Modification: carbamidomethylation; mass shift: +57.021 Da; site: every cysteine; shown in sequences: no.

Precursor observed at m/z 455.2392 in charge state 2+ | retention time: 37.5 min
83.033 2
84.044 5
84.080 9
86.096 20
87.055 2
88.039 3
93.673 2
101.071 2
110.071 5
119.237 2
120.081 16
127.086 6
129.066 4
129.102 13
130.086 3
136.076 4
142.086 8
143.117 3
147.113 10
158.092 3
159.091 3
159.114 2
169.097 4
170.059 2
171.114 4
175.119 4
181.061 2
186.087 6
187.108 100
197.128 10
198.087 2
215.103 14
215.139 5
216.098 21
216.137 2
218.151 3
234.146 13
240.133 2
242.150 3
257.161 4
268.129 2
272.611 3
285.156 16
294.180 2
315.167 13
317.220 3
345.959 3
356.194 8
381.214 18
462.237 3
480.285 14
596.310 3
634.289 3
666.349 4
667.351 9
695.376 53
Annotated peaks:
imm Q-NH3: 84.044
imm K-NH3: 84.080
a1+: 88.039
imm Q: 101.071
imm F: 120.081
y1-H2O+: 129.102
y1-NH3+: 130.086
y1+: 147.113
a2+: 187.108
int SQ-H2O: 198.087
b2+: 215.103
int SQ: 216.098
y2-H2O+: 216.137
y2+: 234.146
int VSQ: 315.167
y3+: 381.214
int SQVF: 462.237
y4+: 480.285
y6+: 695.376
Candidate sequences:
1. DVSQVFSK: 99%
Molecular formula: C40H64N10O14
Monoisotopic mass: 908.4603 Da
Share of listed intensity explained: 64%
Taxon: Toxoplasma gondii
Measured neutral mass: 908.464 Da
Order taken from the database: D1-V2, S3-Q4

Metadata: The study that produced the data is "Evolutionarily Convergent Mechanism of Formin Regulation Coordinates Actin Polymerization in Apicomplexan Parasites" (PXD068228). The sample was taken from Toxoplasma gondii ME49. Sample conditions: strain: ME49; extract: in-gel tryptic digest. Protein cleavage by trypsin. Source instrument: Orbitrap Eclipse.